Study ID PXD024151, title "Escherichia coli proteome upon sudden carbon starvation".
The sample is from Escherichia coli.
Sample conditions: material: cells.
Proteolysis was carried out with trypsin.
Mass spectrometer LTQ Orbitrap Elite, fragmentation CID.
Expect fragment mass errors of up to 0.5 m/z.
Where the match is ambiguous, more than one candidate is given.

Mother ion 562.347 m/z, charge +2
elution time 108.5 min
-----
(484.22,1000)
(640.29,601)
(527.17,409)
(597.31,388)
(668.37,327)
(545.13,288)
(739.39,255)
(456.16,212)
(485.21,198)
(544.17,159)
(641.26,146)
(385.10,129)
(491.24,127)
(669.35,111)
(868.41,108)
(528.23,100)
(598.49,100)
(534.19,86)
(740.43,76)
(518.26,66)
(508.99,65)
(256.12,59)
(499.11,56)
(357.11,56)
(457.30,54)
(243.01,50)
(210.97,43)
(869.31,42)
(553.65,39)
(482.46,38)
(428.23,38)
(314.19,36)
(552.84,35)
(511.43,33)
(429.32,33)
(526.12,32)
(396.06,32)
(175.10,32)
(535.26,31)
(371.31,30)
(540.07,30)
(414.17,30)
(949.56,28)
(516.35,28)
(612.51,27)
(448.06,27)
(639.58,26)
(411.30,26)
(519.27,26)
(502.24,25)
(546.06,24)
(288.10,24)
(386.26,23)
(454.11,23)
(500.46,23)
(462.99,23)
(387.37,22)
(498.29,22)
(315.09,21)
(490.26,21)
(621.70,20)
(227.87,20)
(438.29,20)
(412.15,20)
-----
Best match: AALEAALPVLR, 0.99
Modified residues: none
Chemical formula: C51H90N14O14
Monoisotopic mass: 1122.6761 Da
Intensity explained: 73%
Bonds covered: 8 of 10
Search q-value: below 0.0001
Observed mass: 1122.679 Da
Ions assigned: 175.10 y1, 288.10 y2, 484.22 y4, 597.31 y5, 668.37 y6, 739.39 y7, 868.41 y8, 491.24 y9^2, 256.12 b3, 385.10 b4, 456.16 b5, 527.17 b6, 640.29 b7, 949.56 b10, 357.11 a4, 386.26 b4 M+1, 457.30 b5 M+1, 485.21 y4 M+1, 528.23 b6 M+1, 598.49 y5 M+1, 641.26 b7 M+1, 669.35 y6 M+1, 740.43 y7 M+1, 869.31 y8 M+1